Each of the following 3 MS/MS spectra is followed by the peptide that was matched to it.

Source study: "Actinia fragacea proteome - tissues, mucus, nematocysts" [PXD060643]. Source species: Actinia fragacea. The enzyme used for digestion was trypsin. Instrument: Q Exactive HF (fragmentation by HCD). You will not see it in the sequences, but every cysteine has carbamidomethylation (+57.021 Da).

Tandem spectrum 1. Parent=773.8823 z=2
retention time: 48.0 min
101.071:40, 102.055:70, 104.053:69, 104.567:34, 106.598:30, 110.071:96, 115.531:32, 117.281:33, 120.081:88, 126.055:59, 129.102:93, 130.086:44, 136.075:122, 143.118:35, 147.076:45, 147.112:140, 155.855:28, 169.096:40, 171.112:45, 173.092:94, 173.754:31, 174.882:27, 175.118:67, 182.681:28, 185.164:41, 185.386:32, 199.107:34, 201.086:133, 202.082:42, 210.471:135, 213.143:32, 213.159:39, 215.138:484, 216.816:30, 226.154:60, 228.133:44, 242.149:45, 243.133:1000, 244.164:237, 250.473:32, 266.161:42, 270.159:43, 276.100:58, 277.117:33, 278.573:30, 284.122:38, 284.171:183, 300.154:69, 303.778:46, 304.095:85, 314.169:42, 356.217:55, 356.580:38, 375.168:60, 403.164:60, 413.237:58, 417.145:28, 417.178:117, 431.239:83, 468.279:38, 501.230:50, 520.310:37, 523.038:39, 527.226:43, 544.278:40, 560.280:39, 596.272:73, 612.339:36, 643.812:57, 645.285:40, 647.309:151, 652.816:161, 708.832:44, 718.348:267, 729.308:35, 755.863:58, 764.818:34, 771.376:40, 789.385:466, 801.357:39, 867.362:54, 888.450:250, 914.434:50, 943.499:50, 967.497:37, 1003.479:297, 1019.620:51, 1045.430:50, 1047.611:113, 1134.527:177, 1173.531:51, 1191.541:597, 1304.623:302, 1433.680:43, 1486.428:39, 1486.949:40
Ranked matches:
* IEIGMDVAASEFHK, probability 99%
Peak assignments: y1 (147.112); y2 (284.171); y3 (431.239); y4 (560.280); y5 (647.309); y6 (718.348); y7 (789.385); y8 (888.450); y9 (1003.479); y10 (1134.527); y11 (1191.541); y11++ (596.272); y12 (1304.623); y12++ (652.816); y13 (1433.680); b2 (243.133); b3 (356.217); b4 (413.237); b5 (544.278); y1-H2O (129.102); y1-NH3 (130.086); y2-H2O (266.161); y7-H2O (771.376); y11-H2O (1173.531); y12-H2O++ (643.812); a2 (215.138); internal-IG-CO (143.118); internal-IG (171.112); internal-VAA (242.149); internal-EF (277.117); internal-EIG (300.154); internal-GMD (304.095); internal-GMDV (403.164); internal-IGMD (417.178); imm(E) (102.055); imm(M) (104.053); imm(H) (110.071); imm(F) (120.081)

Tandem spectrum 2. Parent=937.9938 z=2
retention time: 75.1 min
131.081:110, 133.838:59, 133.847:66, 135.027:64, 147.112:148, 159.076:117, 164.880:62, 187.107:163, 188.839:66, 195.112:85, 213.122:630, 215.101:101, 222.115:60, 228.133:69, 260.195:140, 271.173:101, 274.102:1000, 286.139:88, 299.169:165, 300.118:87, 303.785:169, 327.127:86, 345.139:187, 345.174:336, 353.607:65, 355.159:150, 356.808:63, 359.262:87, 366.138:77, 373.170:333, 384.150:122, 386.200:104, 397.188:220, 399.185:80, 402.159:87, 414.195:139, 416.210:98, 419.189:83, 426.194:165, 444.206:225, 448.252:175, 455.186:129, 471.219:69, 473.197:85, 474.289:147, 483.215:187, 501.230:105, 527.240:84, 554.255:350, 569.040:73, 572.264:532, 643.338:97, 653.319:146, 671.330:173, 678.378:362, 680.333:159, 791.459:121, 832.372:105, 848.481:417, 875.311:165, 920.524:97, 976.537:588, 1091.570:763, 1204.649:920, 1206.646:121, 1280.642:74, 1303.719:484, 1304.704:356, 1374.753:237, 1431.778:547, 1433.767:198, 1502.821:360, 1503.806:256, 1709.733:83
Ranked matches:
* SADVAGAVIDGAGLGFDVLK, probability 99%
Peak assignments: y1 (147.112); y2 (260.195); y3 (359.262); y4 (474.289); y6 (678.378); y7 (791.459); y8 (848.481); y10 (976.537); y11 (1091.570); y12 (1204.649); y13 (1303.719); y14 (1374.753); y15 (1431.778); y16 (1502.821); b2 (159.076); b3 (274.102); b4 (373.170); b5 (444.206); b6 (501.230); b7 (572.264); b8 (671.330); b4-H2O (355.159); b5-H2O (426.194); b6-H2O (483.215); b7-H2O (554.255); b8-H2O (653.319); a2 (131.081); a4 (345.174); a5 (416.210); a8 (643.338); internal-DV-CO (187.107); internal-DV (215.101); internal-VAG (228.133); internal-ADV (286.139); internal-VAGA (299.169); internal-GFDV (419.189)

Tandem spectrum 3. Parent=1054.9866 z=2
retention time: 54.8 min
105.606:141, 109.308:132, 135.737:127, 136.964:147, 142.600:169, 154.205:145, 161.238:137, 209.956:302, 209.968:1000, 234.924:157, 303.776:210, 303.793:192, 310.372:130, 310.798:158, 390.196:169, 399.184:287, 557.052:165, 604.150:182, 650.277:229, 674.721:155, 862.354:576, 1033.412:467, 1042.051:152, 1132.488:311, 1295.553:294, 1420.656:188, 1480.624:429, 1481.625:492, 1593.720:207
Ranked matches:
* LSDTVLGQYVGNPDMEGDAK, probability 90%
Peak assignments: y4 (390.196); y6 (650.277); y8 (862.354); y10 (1033.412); y11 (1132.488); y12 (1295.553); y14 (1480.624); y15 (1593.720); b4-H2O (399.184); y14 iso1 (1481.625)